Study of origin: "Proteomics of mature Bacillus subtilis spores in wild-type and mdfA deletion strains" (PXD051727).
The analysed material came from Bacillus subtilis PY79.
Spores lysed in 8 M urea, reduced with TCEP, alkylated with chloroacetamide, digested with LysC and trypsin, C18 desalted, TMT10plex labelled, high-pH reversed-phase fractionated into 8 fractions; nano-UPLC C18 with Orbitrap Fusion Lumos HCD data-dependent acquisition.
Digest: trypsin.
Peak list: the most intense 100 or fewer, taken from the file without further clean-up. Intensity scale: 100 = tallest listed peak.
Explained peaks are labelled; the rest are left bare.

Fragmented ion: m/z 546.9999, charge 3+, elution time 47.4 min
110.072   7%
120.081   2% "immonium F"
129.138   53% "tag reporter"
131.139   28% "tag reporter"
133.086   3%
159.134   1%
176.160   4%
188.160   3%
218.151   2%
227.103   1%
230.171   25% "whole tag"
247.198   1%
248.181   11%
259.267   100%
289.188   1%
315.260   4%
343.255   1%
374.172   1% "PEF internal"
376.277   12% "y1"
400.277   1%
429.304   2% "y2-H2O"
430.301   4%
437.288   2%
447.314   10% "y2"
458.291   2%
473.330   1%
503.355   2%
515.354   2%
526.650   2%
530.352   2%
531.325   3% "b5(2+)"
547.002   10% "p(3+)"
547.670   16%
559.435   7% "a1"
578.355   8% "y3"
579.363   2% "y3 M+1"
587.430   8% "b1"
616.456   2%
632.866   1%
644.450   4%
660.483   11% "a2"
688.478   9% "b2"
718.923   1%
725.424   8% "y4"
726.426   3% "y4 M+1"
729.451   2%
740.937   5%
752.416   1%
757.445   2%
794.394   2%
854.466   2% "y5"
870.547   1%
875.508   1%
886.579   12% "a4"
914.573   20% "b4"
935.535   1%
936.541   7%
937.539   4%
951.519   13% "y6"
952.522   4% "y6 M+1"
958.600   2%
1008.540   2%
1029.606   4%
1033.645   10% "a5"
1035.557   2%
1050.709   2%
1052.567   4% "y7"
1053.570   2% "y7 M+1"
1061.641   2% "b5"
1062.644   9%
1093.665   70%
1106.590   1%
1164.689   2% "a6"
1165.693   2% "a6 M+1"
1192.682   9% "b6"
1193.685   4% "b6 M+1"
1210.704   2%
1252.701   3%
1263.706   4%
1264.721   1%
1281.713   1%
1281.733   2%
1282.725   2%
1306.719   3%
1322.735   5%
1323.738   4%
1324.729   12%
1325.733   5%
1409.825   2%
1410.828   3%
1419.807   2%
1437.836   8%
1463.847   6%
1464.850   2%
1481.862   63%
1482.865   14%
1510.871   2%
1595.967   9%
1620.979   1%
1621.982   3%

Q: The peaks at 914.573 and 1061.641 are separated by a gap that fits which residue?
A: The separation is 147.068, consistent with phenylalanine (F) at residue mass 147.068.

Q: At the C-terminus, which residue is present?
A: Lysine [K].

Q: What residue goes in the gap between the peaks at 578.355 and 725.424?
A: The spacing comes out at 147.069. That corresponds to phenylalanine (F), residue mass 147.068.

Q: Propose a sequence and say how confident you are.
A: (tmt)-K(tmt)TPEFMAK(tmt) - very high

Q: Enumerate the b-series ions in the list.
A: b1, b2, b4, b5 and b6.